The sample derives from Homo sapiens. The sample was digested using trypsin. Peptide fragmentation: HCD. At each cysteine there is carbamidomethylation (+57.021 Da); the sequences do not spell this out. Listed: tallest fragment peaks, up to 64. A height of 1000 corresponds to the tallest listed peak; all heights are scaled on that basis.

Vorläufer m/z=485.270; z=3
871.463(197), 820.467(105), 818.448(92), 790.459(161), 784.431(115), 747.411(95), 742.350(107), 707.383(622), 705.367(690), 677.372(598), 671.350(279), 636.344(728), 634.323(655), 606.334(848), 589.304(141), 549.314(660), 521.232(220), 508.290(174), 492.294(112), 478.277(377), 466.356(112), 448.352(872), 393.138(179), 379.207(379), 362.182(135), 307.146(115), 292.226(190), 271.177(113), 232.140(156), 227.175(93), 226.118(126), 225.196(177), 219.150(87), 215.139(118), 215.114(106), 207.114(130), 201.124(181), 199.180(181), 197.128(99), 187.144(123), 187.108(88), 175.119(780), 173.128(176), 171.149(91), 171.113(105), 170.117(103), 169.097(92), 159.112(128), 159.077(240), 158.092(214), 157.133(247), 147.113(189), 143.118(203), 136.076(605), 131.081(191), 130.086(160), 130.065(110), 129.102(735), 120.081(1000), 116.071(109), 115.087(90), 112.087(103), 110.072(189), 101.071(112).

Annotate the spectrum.
175.119 is y(1) +R; 232.140 is y(2) +G; 379.207 is y(3) +F; 478.277 is y(4) +V; 549.314 is y(5) +A; 636.344 is y(6) +S; 820.467 is y(8) +AI; 634.323 is b(6); 705.367 is b(7) +A; 818.448 is b(8) +I; 158.092 is y(1)-NH3; 215.114 is y(2)-NH3; 362.182 is y(3)-NH3; 606.334 is a(6); 677.372 is a(7); 790.459 is a(8); 112.087 is R-NH3 immonium; 120.081 is F immonium

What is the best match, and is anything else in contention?
FRTATGAISAVFGR [confident]
Likely also present: VSLYGYLR [z=2] - 187.108 is b(2); 508.290 is y(4); 671.350 is y(5); 784.431 is y(6); 871.463 is y(7)